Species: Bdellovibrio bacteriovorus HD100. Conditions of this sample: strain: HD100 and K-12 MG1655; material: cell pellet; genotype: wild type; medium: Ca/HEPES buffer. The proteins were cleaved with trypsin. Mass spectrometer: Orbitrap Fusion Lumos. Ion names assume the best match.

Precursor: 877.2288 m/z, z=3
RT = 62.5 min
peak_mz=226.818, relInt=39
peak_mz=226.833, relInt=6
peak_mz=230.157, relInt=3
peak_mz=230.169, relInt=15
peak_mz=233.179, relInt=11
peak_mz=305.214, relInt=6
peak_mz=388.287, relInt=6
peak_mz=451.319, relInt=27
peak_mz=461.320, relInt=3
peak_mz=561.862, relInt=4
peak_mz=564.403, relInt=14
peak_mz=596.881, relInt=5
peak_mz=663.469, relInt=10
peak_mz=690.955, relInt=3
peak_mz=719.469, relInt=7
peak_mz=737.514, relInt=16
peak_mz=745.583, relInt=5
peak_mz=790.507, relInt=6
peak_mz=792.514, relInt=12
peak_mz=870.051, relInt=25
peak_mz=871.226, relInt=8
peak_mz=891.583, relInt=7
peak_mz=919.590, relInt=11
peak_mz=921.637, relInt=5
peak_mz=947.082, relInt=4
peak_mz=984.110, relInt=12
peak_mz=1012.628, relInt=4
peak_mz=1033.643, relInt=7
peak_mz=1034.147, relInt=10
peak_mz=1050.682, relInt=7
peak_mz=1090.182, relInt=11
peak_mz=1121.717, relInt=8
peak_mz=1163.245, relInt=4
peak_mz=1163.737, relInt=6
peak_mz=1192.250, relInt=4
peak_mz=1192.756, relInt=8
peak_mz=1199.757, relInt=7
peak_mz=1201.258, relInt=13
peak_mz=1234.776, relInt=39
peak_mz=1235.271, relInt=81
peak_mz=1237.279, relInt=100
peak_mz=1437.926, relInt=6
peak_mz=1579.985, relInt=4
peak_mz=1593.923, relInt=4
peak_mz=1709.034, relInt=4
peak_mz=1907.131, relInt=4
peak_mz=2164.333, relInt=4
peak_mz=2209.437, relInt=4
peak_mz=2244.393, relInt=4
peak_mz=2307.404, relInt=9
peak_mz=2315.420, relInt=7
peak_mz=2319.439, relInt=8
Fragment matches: 451.319 y1; 870.051 b9++; 737.514 b1; 564.403 y2; 792.514 y4; 984.110 b11++; 919.590 b10++; 1090.182 b13++; 663.469 y3; 1034.147 b12++ iso1; 871.226 prec-H2O+++; 1192.756 b6; 1121.717 b5; 719.469 y8++; 1050.682 b4; 1033.643 b12++; 891.583 y5; 1437.926 y8; 790.507 y10++; 305.214 cleaved tag; 921.637 b3; 596.881 b6++; 947.082 y13++; 1709.034 y11; 1579.985 y10; 690.955 y7++; 461.320 b3++
Peptide call: (tmtpro)-K(tmtpro)AIEAAGGK(tmtpro)VEVIK(tmtpro) - confident, 99%
Elemental formula: C95[13C]28H213N21[15N]8O31; Precursor mass error: -1.5 ppm; Intensity explained: 39%; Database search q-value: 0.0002; Protein: Large ribosomal subunit protein uL15 (rplO, Q6MJ31); Protein positions: 132-145; Precursor neutral mass: 2628.665 Da